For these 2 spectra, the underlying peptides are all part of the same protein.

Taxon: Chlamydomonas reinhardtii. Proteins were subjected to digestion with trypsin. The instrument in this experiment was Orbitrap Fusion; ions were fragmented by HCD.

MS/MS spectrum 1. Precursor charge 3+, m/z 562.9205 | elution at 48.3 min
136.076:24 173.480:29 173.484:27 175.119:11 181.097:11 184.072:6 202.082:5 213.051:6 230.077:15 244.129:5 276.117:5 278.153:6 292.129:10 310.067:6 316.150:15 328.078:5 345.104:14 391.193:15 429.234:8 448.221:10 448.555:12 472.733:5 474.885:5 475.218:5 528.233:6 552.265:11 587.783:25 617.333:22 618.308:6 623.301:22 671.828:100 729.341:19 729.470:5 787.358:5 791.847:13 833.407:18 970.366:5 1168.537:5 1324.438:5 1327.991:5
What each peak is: [(175.119, "y1+"), (391.193, "y3+"), (552.265, "y9++"), (587.783, "y10++"), (623.301, "y11++"), (671.828, "y12++"), (448.221, "y12+++"), (729.341, "y13++"), (230.077, "b2+"), (345.104, "b3+"), (213.051, "b2-NH3+"), (328.078, "b3-NH3+"), (202.082, "a2+"), (448.555, "y12+++ iso1")]
Matches:
  NDDPAAASRPWDTDR (99%)

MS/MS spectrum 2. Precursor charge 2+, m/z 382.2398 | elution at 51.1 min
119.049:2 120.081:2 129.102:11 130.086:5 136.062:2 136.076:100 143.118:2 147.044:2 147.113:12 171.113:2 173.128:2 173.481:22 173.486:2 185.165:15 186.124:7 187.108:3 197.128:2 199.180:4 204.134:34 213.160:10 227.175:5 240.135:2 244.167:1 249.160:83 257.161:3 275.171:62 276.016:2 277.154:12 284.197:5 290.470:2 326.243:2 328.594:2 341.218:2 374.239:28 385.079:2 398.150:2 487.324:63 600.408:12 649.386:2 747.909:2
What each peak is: [(147.113, "y1+"), (204.134, "y2+"), (275.171, "y3+"), (374.239, "y4+"), (487.324, "y5+"), (244.167, "y5++"), (600.408, "y6+"), (277.154, "b2+"), (129.102, "y1-H2O+"), (130.086, "y1-NH3+"), (186.124, "y2-H2O+"), (187.108, "y2-NH3+"), (257.161, "y3-H2O+"), (249.160, "a2+"), (143.118, "int VA-CO"), (171.113, "int VA"), (185.165, "int LV-CO"), (199.180, "int IL-CO"), (213.160, "int LV"), (227.175, "int IL"), (284.197, "int LVA"), (326.243, "int ILV"), (341.218, "int LVAG"), (136.076, "Y immonium")]
Matches:
  YILVAGK (99%)

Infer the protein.
3-oxoacyl-[acyl-carrier-protein] synthase (CHLRE_07g335300v5, A8JCK1).

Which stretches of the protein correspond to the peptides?
YILVAGK (118-124), NDDPAAASRPWDTDR (259-273).

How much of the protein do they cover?
22 of 459 residues; coverage 5%.